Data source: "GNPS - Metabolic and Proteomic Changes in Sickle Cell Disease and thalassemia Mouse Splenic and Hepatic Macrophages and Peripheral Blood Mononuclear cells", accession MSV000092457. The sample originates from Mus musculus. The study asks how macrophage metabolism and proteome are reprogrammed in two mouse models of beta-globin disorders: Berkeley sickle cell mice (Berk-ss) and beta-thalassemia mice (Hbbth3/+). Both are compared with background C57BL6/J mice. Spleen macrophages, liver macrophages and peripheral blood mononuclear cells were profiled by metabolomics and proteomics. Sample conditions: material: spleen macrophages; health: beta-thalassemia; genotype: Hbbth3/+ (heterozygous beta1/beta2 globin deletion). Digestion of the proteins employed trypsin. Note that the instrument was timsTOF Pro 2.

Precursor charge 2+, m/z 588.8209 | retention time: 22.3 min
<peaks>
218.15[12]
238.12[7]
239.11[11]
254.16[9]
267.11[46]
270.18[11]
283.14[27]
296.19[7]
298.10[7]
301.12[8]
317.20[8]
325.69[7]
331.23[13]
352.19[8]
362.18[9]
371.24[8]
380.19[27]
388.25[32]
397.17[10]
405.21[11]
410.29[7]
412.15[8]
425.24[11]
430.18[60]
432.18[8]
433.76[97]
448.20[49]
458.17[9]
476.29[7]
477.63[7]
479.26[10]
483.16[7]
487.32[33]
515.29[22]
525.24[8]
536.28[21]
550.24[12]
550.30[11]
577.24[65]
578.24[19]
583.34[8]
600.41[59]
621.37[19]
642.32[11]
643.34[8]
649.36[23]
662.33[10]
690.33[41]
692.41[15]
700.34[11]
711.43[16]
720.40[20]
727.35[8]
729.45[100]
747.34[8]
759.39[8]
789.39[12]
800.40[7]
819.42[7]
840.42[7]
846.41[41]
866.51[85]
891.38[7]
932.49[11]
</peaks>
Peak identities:
m/z 218.15: y2+ +AK
m/z 331.23: y3+ +L
m/z 388.25: y4+ +G
m/z 487.32: y5+ +V
m/z 600.41: y6+ +L
m/z 729.45: y7+ +E
m/z 866.51: y8+ +H
m/z 433.76: y8++
m/z 515.29: y9++ +Y
m/z 448.20: b3+ +FYH
m/z 577.24: b4+ +E
m/z 690.33: b5+ +L
m/z 789.39: b6+ +V
m/z 846.41: b7+ +G
m/z 711.43: y7-H2O+
m/z 425.24: y8-NH3++
m/z 283.14: a2+
m/z 662.33: a5+
m/z 239.11: internal HE-CO
m/z 267.11: internal HE
m/z 270.18: internal LVG
m/z 362.18: internal HEL-H2O
m/z 380.19: internal HEL
m/z 479.26: internal HELV
Candidates, best first:
#1 FYHELVGLAK: 99%
Mods: none; Precursor error: -5.6 ppm; Matched intensity: 65%; Cleavages seen: 8 of 9; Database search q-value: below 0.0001; Organism: Mus musculus; Measured neutral mass: 1175.627 Da; Residues whose order the peaks leave open: A9-K10